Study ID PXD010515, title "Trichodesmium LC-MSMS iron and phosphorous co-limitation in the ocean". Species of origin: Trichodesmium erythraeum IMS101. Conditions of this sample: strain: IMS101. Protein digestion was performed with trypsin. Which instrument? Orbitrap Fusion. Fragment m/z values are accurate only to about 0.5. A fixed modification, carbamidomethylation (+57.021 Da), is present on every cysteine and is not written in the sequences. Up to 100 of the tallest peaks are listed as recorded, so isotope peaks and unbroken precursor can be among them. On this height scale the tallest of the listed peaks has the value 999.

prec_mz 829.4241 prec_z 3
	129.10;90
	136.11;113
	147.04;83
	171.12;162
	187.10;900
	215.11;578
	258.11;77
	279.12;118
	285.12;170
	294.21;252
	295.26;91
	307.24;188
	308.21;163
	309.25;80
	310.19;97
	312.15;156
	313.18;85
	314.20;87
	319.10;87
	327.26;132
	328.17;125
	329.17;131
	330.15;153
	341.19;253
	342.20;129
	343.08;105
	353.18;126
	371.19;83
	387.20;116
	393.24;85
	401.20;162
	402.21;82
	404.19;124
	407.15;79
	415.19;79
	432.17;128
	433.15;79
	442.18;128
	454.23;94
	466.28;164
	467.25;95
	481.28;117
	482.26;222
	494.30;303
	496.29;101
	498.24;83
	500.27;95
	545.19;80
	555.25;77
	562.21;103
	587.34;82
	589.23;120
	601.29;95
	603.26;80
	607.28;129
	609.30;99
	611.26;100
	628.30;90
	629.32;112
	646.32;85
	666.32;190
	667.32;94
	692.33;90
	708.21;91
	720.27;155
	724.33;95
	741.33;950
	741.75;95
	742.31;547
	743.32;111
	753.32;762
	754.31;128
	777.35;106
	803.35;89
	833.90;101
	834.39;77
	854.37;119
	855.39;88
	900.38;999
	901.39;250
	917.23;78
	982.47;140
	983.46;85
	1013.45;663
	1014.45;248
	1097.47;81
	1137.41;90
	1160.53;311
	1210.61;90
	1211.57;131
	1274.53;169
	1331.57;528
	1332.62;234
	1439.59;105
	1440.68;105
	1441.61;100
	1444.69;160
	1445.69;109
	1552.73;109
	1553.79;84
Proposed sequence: ITDYAEQLLNDLDKLPGWPER 99%
Mods: none
Monoisotopic mass: 2485.2489 Da
Error: +0.6 ppm
Share of listed intensity explained: 33%
Bond coverage: 12 of 20
Protein's organism: Trichodesmium erythraeum
Observed mass: 2485.250 Da
Residues the ladder does not order: I1-T2, Y4-Q7, N10-D11, P16-G17, P19-R21
Assigned peaks: 741.33 -> y6, 187.10 -> a2, 753.32 -> b13^2, 215.11 -> b2, 294.21 -> y4^2, 401.20 -> y3, 312.15 -> b3-H2O, 720.27 -> y12^2, 330.15 -> b3, 982.47 -> y8, 854.37 -> y7, 136.11 -> Imm-Y, 1552.73 -> y13, 777.35 -> y13^2, 1439.59 -> y12, 1440.68 -> y12 isotope, 833.90 -> y14^2, 724.33 -> y6-NH3, 1210.61 -> y10, 803.35 -> b7-H2O, 983.46 -> y8 isotope, 1553.79 -> y13 isotope, 371.19 -> y6^2, 587.34 -> y4, 1097.47 -> y9, 917.23 -> b8-NH3